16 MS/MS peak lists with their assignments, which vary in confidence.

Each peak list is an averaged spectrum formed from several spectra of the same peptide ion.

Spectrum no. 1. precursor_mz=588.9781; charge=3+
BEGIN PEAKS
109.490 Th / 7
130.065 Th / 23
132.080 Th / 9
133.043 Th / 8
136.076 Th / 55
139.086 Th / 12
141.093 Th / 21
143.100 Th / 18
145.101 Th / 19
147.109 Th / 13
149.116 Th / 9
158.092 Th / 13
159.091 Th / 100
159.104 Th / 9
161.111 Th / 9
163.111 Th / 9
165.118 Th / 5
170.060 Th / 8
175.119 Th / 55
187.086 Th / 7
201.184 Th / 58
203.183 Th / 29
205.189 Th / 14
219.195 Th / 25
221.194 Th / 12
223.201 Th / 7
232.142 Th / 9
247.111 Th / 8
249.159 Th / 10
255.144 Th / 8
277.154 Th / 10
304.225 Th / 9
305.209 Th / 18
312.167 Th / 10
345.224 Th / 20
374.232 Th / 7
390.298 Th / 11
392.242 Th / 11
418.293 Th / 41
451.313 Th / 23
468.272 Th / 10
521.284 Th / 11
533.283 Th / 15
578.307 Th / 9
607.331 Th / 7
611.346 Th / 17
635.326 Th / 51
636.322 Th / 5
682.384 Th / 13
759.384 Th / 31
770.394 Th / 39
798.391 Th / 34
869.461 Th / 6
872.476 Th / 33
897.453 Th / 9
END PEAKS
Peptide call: (itraq8)-SEGGYVWAC(cam)K(itraq8) (confidence 0.99)
Chemical formula: C65[13C]14H121N19[15N]2O22S; Monoisotopic mass: 1763.9126 Da; Share of listed intensity explained: 40%; Backbone bonds with an ion: 9 of 9; Stretches of unproven order: none
Peak annotations: y1 451.313, y2 611.346, y3 682.384, b1 392.242, b2 521.284, b3 578.307, b4 635.326, b5 798.391, b6 897.453, a4 607.331, a5 770.394, a6 869.461, imm. C(cam) 133.043, imm. Y 136.076, imm. W 159.091, cleaved tag 305.209, b4 iso1 636.322

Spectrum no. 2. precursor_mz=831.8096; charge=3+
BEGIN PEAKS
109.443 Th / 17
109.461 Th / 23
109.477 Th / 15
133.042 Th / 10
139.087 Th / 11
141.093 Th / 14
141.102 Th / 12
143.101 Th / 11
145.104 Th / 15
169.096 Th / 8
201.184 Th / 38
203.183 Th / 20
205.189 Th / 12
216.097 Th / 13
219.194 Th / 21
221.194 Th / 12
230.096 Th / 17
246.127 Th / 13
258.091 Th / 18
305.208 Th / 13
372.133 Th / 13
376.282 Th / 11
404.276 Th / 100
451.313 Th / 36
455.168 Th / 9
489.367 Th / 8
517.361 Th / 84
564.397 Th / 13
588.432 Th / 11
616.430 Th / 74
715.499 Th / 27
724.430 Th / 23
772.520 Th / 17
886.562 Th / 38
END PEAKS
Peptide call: (itraq8)-VLVVGNPC(cam)NTNALIC(cam)LK(itraq8) (confidence 0.99)
Chemical formula: C95[13C]14H189N29[15N]2O30S2; Monoisotopic mass: 2492.4068 Da; Share of listed intensity explained: 68%; Backbone bonds with an ion: 9 of 16; Source protein: Malate dehydrogenase [NADP], chloroplastic (At5g58330, Q8H1E2); Protein positions: 221-237; Stretches of unproven order: P7-I14
Peak annotations: y1 451.313, y2 564.397, y3 724.430, b1 404.276, b2 517.361, b3 616.430, b4 715.499, b5 772.520, b6 886.562, a1 376.282, a2 489.367, a3 588.432, internal-NT 216.097, internal-PC(cam)-CO 230.096, internal-PC(cam) 258.091, internal-NPC(cam) 372.133, imm. C(cam) 133.042, cleaved tag 305.208

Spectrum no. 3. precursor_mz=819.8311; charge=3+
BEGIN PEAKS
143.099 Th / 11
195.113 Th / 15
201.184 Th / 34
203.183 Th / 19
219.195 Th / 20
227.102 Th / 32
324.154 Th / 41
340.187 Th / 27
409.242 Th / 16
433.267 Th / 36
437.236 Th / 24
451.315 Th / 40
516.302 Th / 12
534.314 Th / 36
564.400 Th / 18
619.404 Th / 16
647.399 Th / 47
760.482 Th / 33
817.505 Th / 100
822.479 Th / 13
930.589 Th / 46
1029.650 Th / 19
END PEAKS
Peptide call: (itraq8)-QTLLGLVAPPELVEELK(itraq8) (confidence 0.99)
Chemical formula: C99[13C]14H193N25[15N]2O32; Monoisotopic mass: 2456.4715 Da; Share of listed intensity explained: 85%; Backbone bonds with an ion: 10 of 16; Source protein: Alpha-glucan water dikinase 1, chloroplastic (GWD1, Q9SAC6); Protein positions: 1160-1176; Stretches of unproven order: A8-V13
Peak annotations: y1 451.315, y2 564.400, y4 822.479, b1 433.267, b2 534.314, b3 647.399, b4 760.482, b5 817.505, b6 930.589, b7 1029.650, b2-H2O 516.302, a3 619.404, internal-PP 195.113, internal-PE 227.102, internal-PPE 324.154, internal-PEL 340.187, internal-PPEL 437.236

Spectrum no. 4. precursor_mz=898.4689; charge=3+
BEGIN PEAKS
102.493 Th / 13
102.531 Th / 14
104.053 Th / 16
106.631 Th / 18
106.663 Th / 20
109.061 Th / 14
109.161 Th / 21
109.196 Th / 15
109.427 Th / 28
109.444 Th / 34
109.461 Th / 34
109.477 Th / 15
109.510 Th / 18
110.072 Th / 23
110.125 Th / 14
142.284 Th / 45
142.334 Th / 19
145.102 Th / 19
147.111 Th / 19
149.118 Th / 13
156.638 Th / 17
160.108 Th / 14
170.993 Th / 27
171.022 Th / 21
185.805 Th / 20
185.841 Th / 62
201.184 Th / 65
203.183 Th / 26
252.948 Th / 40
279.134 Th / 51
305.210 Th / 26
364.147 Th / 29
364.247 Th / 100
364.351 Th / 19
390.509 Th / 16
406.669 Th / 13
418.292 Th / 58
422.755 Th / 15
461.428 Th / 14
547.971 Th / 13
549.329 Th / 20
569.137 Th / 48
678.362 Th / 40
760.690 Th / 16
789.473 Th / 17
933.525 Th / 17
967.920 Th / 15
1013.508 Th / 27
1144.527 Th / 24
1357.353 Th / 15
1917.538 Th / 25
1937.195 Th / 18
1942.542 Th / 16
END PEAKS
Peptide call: (itraq8)-LMEYGN(deam)MLVMEQENVK(itraq8)R (confidence 0.90)
Chemical formula: C102[13C]14H193N29[15N]2O35S3; Monoisotopic mass: 2692.3848 Da; Share of listed intensity explained: 16%; Backbone bonds with an ion: 5 of 16; Source protein: Ribulose bisphosphate carboxylase/oxygenase activase, chloroplastic (RCA, P10896); Protein positions: 393-409; Stretches of unproven order: Y4-N6, L8-R17
Peak annotations: b1 418.292, b2 549.329, b3 678.362, b6 1013.508, b7 1144.527, imm. M 104.053, cleaved tag 305.210

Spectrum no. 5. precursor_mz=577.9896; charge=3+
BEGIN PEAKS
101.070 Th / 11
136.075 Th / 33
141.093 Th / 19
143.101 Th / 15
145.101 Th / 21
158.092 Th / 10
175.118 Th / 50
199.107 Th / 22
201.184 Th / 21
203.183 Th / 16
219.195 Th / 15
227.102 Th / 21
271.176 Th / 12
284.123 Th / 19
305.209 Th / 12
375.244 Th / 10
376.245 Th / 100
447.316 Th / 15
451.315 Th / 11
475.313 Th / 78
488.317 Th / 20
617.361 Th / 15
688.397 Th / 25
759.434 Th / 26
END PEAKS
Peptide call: (itraq8)-AVPEGSQAAESLLR (confidence 0.99)
Chemical formula: C67[13C]7H126N21[15N]O25; Monoisotopic mass: 1730.9470 Da; Share of listed intensity explained: 70%; Backbone bonds with an ion: 7 of 13; Source protein: Acetyl-coenzyme A carboxylase carboxyl transferase subunit beta, chloroplastic (accD, P56765); Protein positions: 443-456; Stretches of unproven order: P3-Q7, S11-L13
Peak annotations: y1 175.118, y4 488.317, y5 617.361, y6 688.397, y7 759.434, b1 376.245, b2 475.313, y1-NH3 158.092, y2-NH3 271.176, internal-PE-CO 199.107, internal-PE 227.102, internal-PEG 284.123, imm. Q 101.070, cleaved tag 305.209

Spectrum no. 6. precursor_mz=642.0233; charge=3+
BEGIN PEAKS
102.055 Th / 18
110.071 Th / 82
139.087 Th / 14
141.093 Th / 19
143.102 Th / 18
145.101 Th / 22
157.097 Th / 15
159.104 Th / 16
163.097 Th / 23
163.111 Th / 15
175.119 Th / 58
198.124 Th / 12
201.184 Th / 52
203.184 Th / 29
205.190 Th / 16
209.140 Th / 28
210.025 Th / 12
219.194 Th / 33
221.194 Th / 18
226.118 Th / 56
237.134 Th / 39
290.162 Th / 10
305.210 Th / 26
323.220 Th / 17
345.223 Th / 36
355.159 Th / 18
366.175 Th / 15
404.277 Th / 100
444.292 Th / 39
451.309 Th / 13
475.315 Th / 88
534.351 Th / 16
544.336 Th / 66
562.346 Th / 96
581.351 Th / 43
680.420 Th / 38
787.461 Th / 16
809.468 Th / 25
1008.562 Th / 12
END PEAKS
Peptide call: (itraq8)-VASPQQ(deam)AQEVHVAVR (confidence 0.75); alternatively (itraq8)-VASPQQAQ(deam)EVHVAVR (confidence 0.15); alternatively (itraq8)-VASPQ(deam)QAQEVHVAVR (confidence 0.05)
Source protein: Triosephosphate isomerase, chloroplastic (TIM, Q9SKP6); Protein positions: 235-249
Peak annotations under the best match: y1 175.119, y3 345.223, y4 444.292, y5 581.351, y6 680.420, y7 809.468, y9 1008.562, b1 404.277, b2 475.315, b3 562.346, b5 787.461, b3-H2O 544.336, a3 534.351, internal-PQ-CO 198.124, internal-VH-CO 209.140, internal-PQ 226.118, internal-VH 237.134, internal-PQQ(deam) 355.159, internal-EVH 366.175, imm. E 102.055, imm. H 110.071, cleaved tag 305.210

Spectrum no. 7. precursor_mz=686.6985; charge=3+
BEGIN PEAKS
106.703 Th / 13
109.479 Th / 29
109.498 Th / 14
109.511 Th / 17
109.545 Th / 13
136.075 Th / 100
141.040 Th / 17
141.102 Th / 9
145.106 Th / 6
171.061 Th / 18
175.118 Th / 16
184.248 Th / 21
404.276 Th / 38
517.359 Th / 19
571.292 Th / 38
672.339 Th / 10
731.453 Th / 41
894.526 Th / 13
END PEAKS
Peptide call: (itraq8)-VLVDYYESLTPAGNGR (confidence 0.90)
Chemical formula: C85[13C]7H144N23[15N]O29; Monoisotopic mass: 2057.0736 Da; Share of listed intensity explained: 64%; Backbone bonds with an ion: 7 of 15; Source protein: ATP sulfurylase 1, chloroplastic (APS1, Q9LIK9); Protein positions: 441-456; Stretches of unproven order: V3-D4, Y6-L9, P11-G15
Peak annotations: y1 175.118, y6 571.292, y7 672.339, b1 404.276, b2 517.359, b4 731.453, b5 894.526, imm. Y 136.075

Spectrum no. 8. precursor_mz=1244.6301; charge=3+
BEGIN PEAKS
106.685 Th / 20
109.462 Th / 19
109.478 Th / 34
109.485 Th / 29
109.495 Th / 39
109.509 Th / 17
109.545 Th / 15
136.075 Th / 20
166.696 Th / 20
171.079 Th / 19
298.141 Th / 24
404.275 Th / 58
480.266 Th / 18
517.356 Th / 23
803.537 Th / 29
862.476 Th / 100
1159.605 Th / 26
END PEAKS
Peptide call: (itraq8)-VIETDPAEYC(cam)VVAPDTEIFC(cam)EGEPVK(itraq8)R (confidence 0.60); alternatively something else (confidence 0.40)
Peak annotations: y4 803.537, b1 404.275, b2 517.356, b5 862.476, b8 1159.605, internal-PAE 298.141, imm. Y 136.075

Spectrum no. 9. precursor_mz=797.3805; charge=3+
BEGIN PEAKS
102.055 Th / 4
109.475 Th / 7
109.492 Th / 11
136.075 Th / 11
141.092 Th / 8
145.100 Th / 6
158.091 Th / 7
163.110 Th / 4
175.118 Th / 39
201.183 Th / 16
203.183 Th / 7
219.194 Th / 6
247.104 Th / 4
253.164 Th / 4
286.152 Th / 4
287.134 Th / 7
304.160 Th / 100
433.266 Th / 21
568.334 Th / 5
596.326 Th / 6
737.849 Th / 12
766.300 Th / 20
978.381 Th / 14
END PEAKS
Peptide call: (itraq8)-QYETM(ox)AVLRPDMSEDER (confidence 0.90)
Chemical formula: C92[13C]7H160N27[15N]O36S2; Monoisotopic mass: 2389.1197 Da; Share of listed intensity explained: 74%; Backbone bonds with an ion: 6 of 16; Source protein: Small ribosomal subunit protein bS6c (RPS6, Q8VY91); Protein positions: 102-118; Stretches of unproven order: E3-R9, P10-D11, M12-D15
Peak annotations: y1 175.118, y2 304.160, y6 766.300, y8 978.381, b1 433.266, b2 596.326, y1-NH3 158.091, y2-H2O 286.152, y2-NH3 287.134, a2 568.334, imm. E 102.055, imm. Y 136.075

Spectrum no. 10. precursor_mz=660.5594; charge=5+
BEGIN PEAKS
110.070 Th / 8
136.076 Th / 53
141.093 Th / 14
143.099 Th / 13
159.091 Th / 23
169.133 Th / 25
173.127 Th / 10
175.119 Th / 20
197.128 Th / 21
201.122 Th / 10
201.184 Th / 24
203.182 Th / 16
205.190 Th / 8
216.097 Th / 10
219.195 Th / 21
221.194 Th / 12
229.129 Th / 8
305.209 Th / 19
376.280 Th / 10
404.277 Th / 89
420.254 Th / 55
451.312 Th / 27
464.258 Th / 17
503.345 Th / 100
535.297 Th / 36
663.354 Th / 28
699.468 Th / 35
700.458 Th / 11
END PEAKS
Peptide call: (itraq8)-VVPVLSQPDDGWK(itraq8)GETGYVQAAFAR (confidence 0.90)
Chemical formula: C136[13C]14H232N38[15N]2O43; Monoisotopic mass: 3297.7607 Da; Share of listed intensity explained: 71%; Backbone bonds with an ion: 7 of 24; Stretches of unproven order: P3-V4, L5-V19, A22-A24
Peak annotations: y1 175.119, y4 464.258, y5 535.297, y6 663.354, b1 404.277, b2 503.345, b4 699.468, y2-NH3 229.129, a1 376.280, internal-VP-CO 169.133, internal-LS-CO 173.127, internal-VP 197.128, internal-LS 201.122, internal-SQ 216.097, imm. Y 136.076, imm. W 159.091, cleaved tag 305.209

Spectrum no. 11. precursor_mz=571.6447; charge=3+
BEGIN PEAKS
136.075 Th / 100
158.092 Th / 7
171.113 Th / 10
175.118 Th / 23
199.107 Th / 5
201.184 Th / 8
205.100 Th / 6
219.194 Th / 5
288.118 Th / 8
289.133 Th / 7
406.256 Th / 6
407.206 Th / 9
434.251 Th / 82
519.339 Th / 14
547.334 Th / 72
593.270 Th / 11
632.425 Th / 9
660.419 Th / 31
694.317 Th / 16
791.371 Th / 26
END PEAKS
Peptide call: (itraq8)-ELIVYPTGETMR (confidence 0.99)
Chemical formula: C69[13C]7H125N18[15N]O23S; Monoisotopic mass: 1711.9122 Da; Share of listed intensity explained: 96%; Backbone bonds with an ion: 8 of 11; Source protein: GDSL esterase/lipase ESM1 (ESM1, Q9LJG3); Protein positions: 355-366; Stretches of unproven order: V4-Y5, G8-E9, T10-M11
Peak annotations: y1 175.118, y3 407.206, y5 593.270, y6 694.317, y7 791.371, b1 434.251, b2 547.334, b3 660.419, y1-NH3 158.092, y2-NH3 289.133, a1 406.256, a2 519.339, a3 632.425, internal-PT-CO 171.113, internal-PT 199.107, internal-TGE 288.118, imm. Y 136.075

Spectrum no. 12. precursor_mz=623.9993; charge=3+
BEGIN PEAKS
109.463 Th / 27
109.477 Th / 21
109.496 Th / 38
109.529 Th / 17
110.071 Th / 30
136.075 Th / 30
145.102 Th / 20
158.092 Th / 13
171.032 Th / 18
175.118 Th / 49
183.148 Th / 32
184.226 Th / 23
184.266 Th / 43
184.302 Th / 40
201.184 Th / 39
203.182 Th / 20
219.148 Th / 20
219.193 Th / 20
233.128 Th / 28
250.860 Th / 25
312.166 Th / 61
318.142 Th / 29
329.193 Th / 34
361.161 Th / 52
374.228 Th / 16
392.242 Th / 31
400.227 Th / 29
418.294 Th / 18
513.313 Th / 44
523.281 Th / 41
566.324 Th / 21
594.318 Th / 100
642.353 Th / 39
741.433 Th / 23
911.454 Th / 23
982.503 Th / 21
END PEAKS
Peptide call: (itraq8)-SMAPYGAFVEIAPGR (confidence 0.99)
Chemical formula: C78[13C]7H132N21[15N]O23S; Monoisotopic mass: 1868.9762 Da; Share of listed intensity explained: 50%; Backbone bonds with an ion: 10 of 14; Source protein: Polyribonucleotide nucleotidyltransferase 1, chloroplastic (PNP1, Q8GZQ3); Protein positions: 772-786; Stretches of unproven order: P4-G6, F8-V9, P13-G14
Peak annotations: y1 175.118, y3 329.193, y4 400.227, y5 513.313, y6 642.353, b1 392.242, b2 523.281, b3 594.318, b6 911.454, b7 982.503, y1-NH3 158.092, y3-NH3 312.166, a3 566.324, internal-PYG 318.142, imm. Y 136.075

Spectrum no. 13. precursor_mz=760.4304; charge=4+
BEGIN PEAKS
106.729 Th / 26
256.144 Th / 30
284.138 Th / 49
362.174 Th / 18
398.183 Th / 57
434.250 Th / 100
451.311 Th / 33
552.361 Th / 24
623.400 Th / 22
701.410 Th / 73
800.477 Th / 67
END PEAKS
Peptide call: (itraq8)-EPIGVVGNIIPWNFPSIMFATK(itraq8) (confidence 0.90)
Chemical formula: C130[13C]14H224N32[15N]2O35S; Monoisotopic mass: 3037.6924 Da; Share of listed intensity explained: 91%; Backbone bonds with an ion: 6 of 21; Source protein: Aldehyde dehydrogenase family 2 member C4 (ALDH2C4, Q56YU0); Protein positions: 157-178; Stretches of unproven order: P2-G4, V6-F19
Peak annotations: y1 451.311, y2 552.361, y3 623.400, b1 434.250, b4 701.410, b5 800.477, internal-PW-CO 256.144, internal-PW 284.138, internal-PWN 398.183

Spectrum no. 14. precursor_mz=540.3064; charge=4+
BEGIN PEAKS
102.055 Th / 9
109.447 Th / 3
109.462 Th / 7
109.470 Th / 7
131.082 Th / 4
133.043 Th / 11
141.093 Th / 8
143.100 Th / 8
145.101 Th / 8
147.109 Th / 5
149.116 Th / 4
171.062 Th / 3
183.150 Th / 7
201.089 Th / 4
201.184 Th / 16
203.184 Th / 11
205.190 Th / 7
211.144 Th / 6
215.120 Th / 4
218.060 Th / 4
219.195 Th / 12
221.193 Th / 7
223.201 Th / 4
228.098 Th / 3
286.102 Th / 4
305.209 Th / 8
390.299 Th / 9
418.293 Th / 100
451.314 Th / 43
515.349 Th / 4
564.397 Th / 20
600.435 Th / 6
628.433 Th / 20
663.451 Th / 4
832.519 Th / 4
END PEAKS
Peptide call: (itraq8)-LPLFGC(cam)TDSAQ(deam)VLK(itraq8) (confidence 0.99)
Chemical formula: C83[13C]14H160N22[15N]2O28S; Monoisotopic mass: 2157.1965 Da; Share of listed intensity explained: 65%; Backbone bonds with an ion: 7 of 13; Stretches of unproven order: F4-G5, C6-Q11
Peak annotations: y1 451.314, y2 564.397, y3 663.451, b1 418.293, b2 515.349, b3 628.433, b5 832.519, a1 390.299, a3 600.435, internal-PL-CO 183.150, internal-AQ(deam) 201.089, internal-PL 211.144, internal-GC(cam) 218.060, imm. C(cam) 133.043, cleaved tag 305.209

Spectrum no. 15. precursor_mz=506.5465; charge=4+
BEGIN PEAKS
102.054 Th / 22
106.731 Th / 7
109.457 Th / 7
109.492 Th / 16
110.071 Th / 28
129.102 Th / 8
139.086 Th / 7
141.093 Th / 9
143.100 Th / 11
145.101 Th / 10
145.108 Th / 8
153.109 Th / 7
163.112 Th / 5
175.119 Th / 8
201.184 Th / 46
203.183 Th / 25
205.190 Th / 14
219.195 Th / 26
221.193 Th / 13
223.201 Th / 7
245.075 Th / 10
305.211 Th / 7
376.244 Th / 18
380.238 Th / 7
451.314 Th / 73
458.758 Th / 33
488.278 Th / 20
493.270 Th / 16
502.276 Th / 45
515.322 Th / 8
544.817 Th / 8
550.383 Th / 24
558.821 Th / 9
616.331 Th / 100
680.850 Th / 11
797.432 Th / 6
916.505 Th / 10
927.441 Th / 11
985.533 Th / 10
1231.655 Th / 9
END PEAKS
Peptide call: (itraq8)-ARPSAESLDELVK(itraq8) (confidence 0.99)
Chemical formula: C74[13C]14H151N23[15N]2O28; Monoisotopic mass: 2022.1571 Da; Share of listed intensity explained: 56%; Backbone bonds with an ion: 8 of 12; Source protein: Monodehydroascorbate reductase 1, peroxisomal (MDAR1, Q9LFA3); Protein positions: 413-425; Stretches of unproven order: R2-E6
Peak annotations: y1 451.314, y2 550.383, b1 376.244, b6 916.505, b6 2+ 458.758, b7 2+ 502.276, b8 2+ 558.821, b9 1231.655, b9 2+ 616.331, b10 2+ 680.850, b2-NH3 515.322, b7-H2O 985.533, b7-H2O 2+ 493.270, internal-DE 245.075, imm. E 102.054, cleaved tag 305.211

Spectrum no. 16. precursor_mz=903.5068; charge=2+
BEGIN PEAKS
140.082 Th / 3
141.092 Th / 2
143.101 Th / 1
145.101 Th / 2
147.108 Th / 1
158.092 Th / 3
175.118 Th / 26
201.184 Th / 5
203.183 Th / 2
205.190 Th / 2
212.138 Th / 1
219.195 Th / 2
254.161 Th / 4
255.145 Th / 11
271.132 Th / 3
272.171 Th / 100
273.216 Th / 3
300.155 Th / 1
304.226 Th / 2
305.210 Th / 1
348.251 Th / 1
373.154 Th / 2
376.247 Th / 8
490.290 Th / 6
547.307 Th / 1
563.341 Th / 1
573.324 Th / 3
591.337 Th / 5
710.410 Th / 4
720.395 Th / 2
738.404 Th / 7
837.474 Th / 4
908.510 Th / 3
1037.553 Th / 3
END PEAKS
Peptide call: (itraq8)-ANTFVAEVLGLDPR (confidence 0.99)
Chemical formula: C74[13C]7H132N21[15N]O24; Monoisotopic mass: 1804.9990 Da; Share of listed intensity explained: 86%; Backbone bonds with an ion: 9 of 13; Source protein: Malate dehydrogenase 2, peroxisomal (PMDH2, Q9ZP05); Protein positions: 195-208; Stretches of unproven order: V8-D12
Peak annotations: y1 175.118, y2 272.171, b1 376.247, b2 490.290, b3 591.337, b4 738.404, b5 837.474, b6 908.510, b7 1037.553, y1-NH3 158.092, y2-H2O 254.161, y2-NH3 255.145, b3-H2O 573.324, b4-H2O 720.395, a1 348.251, a3 563.341, a4 710.410, internal-VAE 300.155, cleaved tag 305.210

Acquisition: The sample originates from Arabidopsis thaliana. Fragment ions were generated by HCD.